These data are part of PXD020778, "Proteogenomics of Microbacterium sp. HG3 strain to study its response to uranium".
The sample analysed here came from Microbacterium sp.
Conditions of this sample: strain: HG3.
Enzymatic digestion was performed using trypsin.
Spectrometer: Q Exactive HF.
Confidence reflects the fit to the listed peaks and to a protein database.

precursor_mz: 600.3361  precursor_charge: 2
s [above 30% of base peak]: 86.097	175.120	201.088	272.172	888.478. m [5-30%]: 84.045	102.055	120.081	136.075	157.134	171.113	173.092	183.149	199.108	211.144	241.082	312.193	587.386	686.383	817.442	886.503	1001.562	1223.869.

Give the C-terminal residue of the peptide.
Residue: arginine (R).

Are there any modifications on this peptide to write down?
The answer is no.

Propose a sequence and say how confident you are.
{"TPLADDVLLSR": 0.99}

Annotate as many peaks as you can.
86.10: imm L/I, 171.11: a2, 175.12: y1, 183.15: int(PL-CO), 199.11: b2, 211.14: int(PL), 312.19: b3, 587.39: y5, 817.44: y7, 888.48: y8, 1001.56: y9

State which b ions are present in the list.
b2 and b3.

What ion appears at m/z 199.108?
Identity of m/z 199.108: b2 - the first 2 residues (TP), charge 1+.